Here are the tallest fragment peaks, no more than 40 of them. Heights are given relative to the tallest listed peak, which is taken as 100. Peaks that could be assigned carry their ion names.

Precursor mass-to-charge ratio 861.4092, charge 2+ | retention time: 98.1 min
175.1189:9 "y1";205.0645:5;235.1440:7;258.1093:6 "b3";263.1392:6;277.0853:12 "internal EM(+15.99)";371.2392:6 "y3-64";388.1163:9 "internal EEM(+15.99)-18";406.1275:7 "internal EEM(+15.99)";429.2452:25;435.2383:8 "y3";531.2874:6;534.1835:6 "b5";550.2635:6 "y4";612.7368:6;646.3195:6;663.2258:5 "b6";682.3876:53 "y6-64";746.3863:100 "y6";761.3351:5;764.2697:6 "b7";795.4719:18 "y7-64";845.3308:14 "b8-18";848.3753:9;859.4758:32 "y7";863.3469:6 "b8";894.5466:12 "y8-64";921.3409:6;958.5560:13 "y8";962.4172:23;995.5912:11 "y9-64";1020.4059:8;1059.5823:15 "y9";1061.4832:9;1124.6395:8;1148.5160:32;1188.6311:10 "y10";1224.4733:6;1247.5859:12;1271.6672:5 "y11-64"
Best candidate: GAEEM(+15.99)ETVIPVDIM(+15.99)R (very high, 99%)
Elemental formula: C71H120N18O27S2
Monoisotopic mass: 1720.8012 Da
Precursor error: +1.6 ppm
Intensity explained: 67%

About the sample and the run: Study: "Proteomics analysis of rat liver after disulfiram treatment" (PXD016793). Species: Rattus norvegicus. Recorded for this sample: strain: Sprague-Dawley; material: liver; treatment: none (standard diet alone); dose: 0 mg/kg body weight; medium: standard diet; time: 12 weeks. Digestion: trypsin. The peptide ions were fragmented by HCD; the mass spectrometer was Q Exactive.